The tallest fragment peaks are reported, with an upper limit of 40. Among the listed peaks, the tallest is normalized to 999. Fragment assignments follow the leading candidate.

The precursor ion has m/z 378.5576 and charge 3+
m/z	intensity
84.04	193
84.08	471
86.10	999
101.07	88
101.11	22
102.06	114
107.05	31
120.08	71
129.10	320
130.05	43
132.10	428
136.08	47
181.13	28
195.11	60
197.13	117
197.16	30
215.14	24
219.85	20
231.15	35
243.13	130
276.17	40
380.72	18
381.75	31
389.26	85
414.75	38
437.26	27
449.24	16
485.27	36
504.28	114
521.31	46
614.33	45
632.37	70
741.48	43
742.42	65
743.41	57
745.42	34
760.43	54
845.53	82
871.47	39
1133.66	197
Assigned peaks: 132.10 = y1 +L, 276.17 = b2 +KF, 389.26 = b3 +I, 504.28 = b4 +D, 632.37 = b5 +K, 760.43 = b6 +Q, 380.72 = b6++, 437.26 = b7++ +L, 243.13 = y2-H2O, 742.42 = b6-H2O, 743.41 = b6-NH3, 101.11 = a1, 1133.66 = p, 485.27 = int. IDKQ, 84.08 = immonium K-NH3, 86.10 = immonium L/I, 101.07 = immonium Q, 102.06 = immonium E, 120.08 = immonium F
Candidate: KFIDKQLEL (very strong)
Explained intensity: 70%
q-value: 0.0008
Protein match: Mitofusin-2 (MFN2, O95140)
Location: 402-410
Species: Homo sapiens

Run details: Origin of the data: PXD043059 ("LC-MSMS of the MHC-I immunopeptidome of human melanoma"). Sample species: Homo sapiens. Experimental condition: extract: MHC class I immunoprecipitated peptides. The peptides were not produced by a protease digestion step. Tandem mass spectra were obtained on orbitrap.